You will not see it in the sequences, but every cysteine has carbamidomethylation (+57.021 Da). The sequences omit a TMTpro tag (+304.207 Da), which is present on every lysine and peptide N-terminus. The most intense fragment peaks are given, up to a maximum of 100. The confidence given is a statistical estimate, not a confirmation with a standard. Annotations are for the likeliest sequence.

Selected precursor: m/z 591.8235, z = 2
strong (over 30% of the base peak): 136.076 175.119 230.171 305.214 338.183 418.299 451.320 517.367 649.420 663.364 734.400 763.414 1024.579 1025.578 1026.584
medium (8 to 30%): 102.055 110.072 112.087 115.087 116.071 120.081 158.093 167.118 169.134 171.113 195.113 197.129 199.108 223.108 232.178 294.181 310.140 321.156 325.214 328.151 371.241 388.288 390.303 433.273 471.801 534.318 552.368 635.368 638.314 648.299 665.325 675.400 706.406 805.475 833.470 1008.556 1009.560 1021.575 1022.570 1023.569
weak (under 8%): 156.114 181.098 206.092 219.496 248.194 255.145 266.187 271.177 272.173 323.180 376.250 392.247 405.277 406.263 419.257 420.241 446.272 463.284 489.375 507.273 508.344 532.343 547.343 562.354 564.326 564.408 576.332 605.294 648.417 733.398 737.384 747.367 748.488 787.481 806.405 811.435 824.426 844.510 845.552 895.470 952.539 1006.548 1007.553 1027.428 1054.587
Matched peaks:
112.087: R-NH3 immonium
158.093: y1-NH3
175.119: y1
271.177: y2-NH3
305.214: cleaved tag
392.247: a1
420.241: b1
446.272: y4
507.273: b2
638.314: b3
737.384: b4
763.414: y7
806.405: b5-H2O
Candidates:
1. DSMVSALR	high
PTMs: only the fixed ones
Monoisotopic mass: 1181.6399 Da
Precursor error: -6.3 ppm
Bond coverage: 5 of 7
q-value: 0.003
Observed mass: 1181.632 Da
Probably co-isolated: QTEAVPPVPTK, 3+, precursor 592.36. Ions: y1 451.320, b2 534.318, y2 552.368, y3 649.420, b3 663.364, b4 734.400, y4 748.488, b5 833.470

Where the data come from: Organism(s): Arabidopsis thaliana. Sample conditions: material: seedlings; medium: MS solid medium. Peptides were generated by digestion with trypsin. The measurements used Q Exactive HF as the mass spectrometer and HCD for fragmentation.